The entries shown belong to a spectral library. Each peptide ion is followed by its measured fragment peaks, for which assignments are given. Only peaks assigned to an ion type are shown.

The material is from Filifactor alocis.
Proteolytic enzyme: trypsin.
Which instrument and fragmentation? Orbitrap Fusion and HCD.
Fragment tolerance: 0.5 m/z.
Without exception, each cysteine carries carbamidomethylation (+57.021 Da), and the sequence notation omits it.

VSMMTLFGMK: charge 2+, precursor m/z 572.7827
147.05[24](y1) 159.01[53](a2) 187.08[61](b2) 318.13[10](b3) 335.12[30](y3) 482.10[30](y4)
483.21[11](y4 iso1) 564.01[10](parent-H2O 2+) 696.25[78](y6) 697.32[30](y6 iso1) 809.34[10](y7-H2O) 827.24[87](y7)
828.41[48](y7 iso1) 958.37[68](y8) 959.35[32](y8 iso1) 1045.39[100](y9) 1046.40[76](y9 iso1)
Certainty: almost certain, 99%

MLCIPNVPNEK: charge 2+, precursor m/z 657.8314
147.10[7](y1) 217.10[33](a2) 245.07[17](b2) 399.18[7](y7 2+) 405.20[52](b3) 406.03[6](b3 iso1)
469.19[3](y4-H2O) 470.30[4](y4-NH3) 487.19[43](y4) 488.18[8](y4 iso1) 586.28[10](y5) 648.96[6](parent-H2O 2+)
780.42[6](y7-NH3) 797.33[100](y7) 798.33[38](y7 iso1) 910.40[13](y8) 911.27[7](y8 iso1) 1070.34[19](y9)
1071.47[7](y9 iso1) 1183.62[3](y10)
Certainty: almost certain, 99%

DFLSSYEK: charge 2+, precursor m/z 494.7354
147.11[5](y1) 235.03[100](a2) 258.08[9](y2-H2O) 263.08[26](b2) 276.03[7](y2) 439.18[7](y3)
526.22[15](y4) 595.27[4](y5-H2O) 613.28[53](y5) 614.29[6](y5 iso1) 726.30[47](y6) 727.30[17](y6 iso1)
Certainty: almost certain, 99%

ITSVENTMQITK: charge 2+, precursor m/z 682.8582
147.06[11](y1) 187.09[60](a2) 197.09[12](b2-H2O) 215.02[45](b2) 248.09[27](y2) 284.13[37](b3-H2O)
302.23[10](b3) 361.17[17](y3) 383.16[17](b4-H2O) 489.27[24](y4) 576.15[8](y10 2+) 620.38[29](y5)
835.37[36](y7) 836.43[20](y7 iso1) 946.36[16](y8-H2O) 947.39[19](y8-NH3) 964.35[68](y8) 965.39[26](y8 iso1)
1063.51[18](y9) 1064.32[9](y9 iso1) 1150.36[100](y10) 1151.38[42](y10 iso1) 1251.43[20](y11) 1252.56[15](y11 iso1)
Certainty: almost certain, 99%